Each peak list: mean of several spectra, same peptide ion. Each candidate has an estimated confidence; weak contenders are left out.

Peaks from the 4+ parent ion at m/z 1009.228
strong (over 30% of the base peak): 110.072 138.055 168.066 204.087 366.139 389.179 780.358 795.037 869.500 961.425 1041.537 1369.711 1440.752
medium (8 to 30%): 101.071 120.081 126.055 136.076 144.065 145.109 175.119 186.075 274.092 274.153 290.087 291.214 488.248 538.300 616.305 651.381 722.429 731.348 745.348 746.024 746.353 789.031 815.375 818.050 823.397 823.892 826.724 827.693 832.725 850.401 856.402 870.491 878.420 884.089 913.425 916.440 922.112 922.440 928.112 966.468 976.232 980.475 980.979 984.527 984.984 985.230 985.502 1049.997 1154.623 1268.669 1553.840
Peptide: (+144.10)-EDVQETDTS(+79.97)QK(+144.10)DQSPASHEIATNLGDFAISLYR - leaning / (+144.10)-EDVQETDT(+79.97)SQK(+144.10)DQSPASHEIATNLGDFAISLYR - doubtful / (+144.10)-EDVQETDTSQK(+144.10)DQS(+79.97)PASHEIATNLGDFAISLYR - doubtful / (+144.10)-EDVQETDTSQK(+144.10)DQSPAS(+79.97)HEIATNLGDFAISLYR - doubtful
The fragments leave the site open.
Annotation (best match):
m/z 101.071: immonium Q
m/z 110.072: immonium H
m/z 120.081: immonium F
m/z 136.076: immonium Y
m/z 145.109: whole tag
m/z 175.119: y1
m/z 274.153: b1
m/z 389.179: b2
m/z 488.248: b3
m/z 538.300: y4
m/z 616.305: b4
m/z 651.381: y5
m/z 722.429: y6
m/z 745.348: b5
m/z 815.375: b11^2
m/z 823.892: b12-H3PO4^2
m/z 827.693: b19^3
m/z 869.500: y7
m/z 870.491: y7+i
m/z 961.425: b7
m/z 980.979: y18-NH3^2
m/z 984.527: y8
m/z 1041.537: y9
m/z 1154.623: y10
m/z 1268.669: y11
m/z 1369.711: y12
m/z 1440.752: y13
m/z 1553.840: y14

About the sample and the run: The sample was prepared from Mus musculus. Fragmentation: HCD.